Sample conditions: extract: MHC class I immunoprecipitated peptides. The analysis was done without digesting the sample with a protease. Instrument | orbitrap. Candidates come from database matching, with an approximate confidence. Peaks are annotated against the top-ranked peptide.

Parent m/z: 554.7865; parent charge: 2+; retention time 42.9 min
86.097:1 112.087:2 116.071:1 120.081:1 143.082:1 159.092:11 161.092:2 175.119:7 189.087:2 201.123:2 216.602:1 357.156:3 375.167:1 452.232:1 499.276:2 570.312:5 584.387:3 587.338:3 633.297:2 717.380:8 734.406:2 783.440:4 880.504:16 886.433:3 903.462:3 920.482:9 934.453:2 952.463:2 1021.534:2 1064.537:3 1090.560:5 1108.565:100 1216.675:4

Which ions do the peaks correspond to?
175.119 → y(1) +R
587.338 → y(5)
734.406 → y(6) +F
920.482 → y(7) +W
1021.534 → y(8) +T
189.087 → b(2) +ST
375.167 → b(3) +W
934.453 → b(8)
499.276 → y(4)-NH3
570.312 → y(5)-NH3
717.380 → y(6)-NH3
903.462 → y(7)-NH3
452.232 → y(7)-NH3 2+
357.156 → b(3)-H2O
161.092 → a(2)
1108.565 → precursor
112.087 → immonium R-NH3
120.081 → immonium F
159.092 → immonium W

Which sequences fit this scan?
STWFANARR (confidence 0.99)

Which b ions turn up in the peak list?
b2, b3 and b8.

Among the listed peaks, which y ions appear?
y1, y5, y6, y7 and y8.

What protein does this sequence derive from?
Iroquois-class homeodomain protein IRX-4 (IRX4, P78413), residues 190 to 198 (other genes whose proteins hold it: 5).

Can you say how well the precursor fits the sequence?
Error in ppm: +1.0 (calculated m/z 554.7860).